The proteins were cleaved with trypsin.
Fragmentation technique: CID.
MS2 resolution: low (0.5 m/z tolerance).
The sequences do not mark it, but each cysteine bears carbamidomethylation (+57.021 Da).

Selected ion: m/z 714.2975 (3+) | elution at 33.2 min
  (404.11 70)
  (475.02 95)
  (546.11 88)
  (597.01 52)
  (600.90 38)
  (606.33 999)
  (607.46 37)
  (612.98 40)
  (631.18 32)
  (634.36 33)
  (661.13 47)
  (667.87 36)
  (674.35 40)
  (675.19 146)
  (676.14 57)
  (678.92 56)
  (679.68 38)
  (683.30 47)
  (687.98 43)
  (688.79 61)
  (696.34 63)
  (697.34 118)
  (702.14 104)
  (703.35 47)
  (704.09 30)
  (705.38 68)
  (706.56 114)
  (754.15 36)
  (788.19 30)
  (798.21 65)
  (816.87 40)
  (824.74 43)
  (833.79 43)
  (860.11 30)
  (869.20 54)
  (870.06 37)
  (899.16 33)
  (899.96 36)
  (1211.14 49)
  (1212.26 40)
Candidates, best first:
1. EDVDDKDCSECIEAATQR [secure]
Modifications: only the fixed ones
Formula: C82H133N25O38S2
Monoisotopic mass: 2139.8685 Da
Cleavages seen: 7 of 17
Stretches of unproven order: E1-V3, D4-K6, D7-E10, C11-I12, T16-R18
Marked peaks: 404.11 y3, 475.02 y4, 546.11 y5 or a5, 597.01 b10^2+, 675.19 y6, 676.14 y6 M+1, 702.14 b6, 798.21 b13^2+, 833.79 b14^2+, 869.20 b15^2+, 899.16 y15^2+